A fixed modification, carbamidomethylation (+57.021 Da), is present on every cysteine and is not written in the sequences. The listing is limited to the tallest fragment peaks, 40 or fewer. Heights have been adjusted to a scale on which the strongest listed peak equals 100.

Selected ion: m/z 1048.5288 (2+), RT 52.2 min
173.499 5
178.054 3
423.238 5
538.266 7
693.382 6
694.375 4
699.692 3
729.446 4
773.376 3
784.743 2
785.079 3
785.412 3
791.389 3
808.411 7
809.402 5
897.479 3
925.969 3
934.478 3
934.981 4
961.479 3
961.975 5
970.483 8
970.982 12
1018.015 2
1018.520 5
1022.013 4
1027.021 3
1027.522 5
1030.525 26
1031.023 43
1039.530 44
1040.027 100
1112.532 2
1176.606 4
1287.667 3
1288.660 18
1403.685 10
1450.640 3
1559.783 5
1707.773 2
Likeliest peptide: VEGNLRVEYLDDRNTFR [0.90]
Molecular formula: C90H142N28O30
Precursor error: -0.8 ppm
Matched intensity: 58%
Bonds covered: 7 of 16
Order not shown by the fragments: V1-E2, G3-E8, Y9-D11, T15-F16
Ions assigned:
173.499 5 unknown
178.054 3 unknown
423.238 5 y3
538.266 7 unknown
693.382 6 y5
694.375 4 unknown
699.692 3 unknown
729.446 4 unknown
773.376 3 unknown
784.743 2 unknown
785.079 3 unknown
785.412 3 unknown
791.389 3 y6-NH3
808.411 7 y6
809.402 5 unknown
897.479 3 b8
925.969 3 y15-NH3^2+
934.478 3 y15^2+
934.981 4 y15^2+ 13C
961.479 3 b16^2+
961.975 5 b16^2+ 13C
970.483 8 unknown
970.982 12 unknown
1018.015 2 unknown
1018.520 5 y8-H2O
1022.013 4 unknown
1027.021 3 unknown
1027.522 5 unknown
1030.525 26 unknown
1031.023 43 unknown
1039.530 44 p-H2O^2+
1040.027 100 p-NH3^2+
1112.532 2 unknown
1176.606 4 unknown
1287.667 3 unknown
1288.660 18 b11
1403.685 10 b12
1450.640 3 unknown
1559.783 5 b13
1707.773 2 unknown

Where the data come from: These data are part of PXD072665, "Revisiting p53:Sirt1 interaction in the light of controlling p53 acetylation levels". Sample from Homo sapiens. Proteolysis was carried out with trypsin. Fragmentation was done with HCD.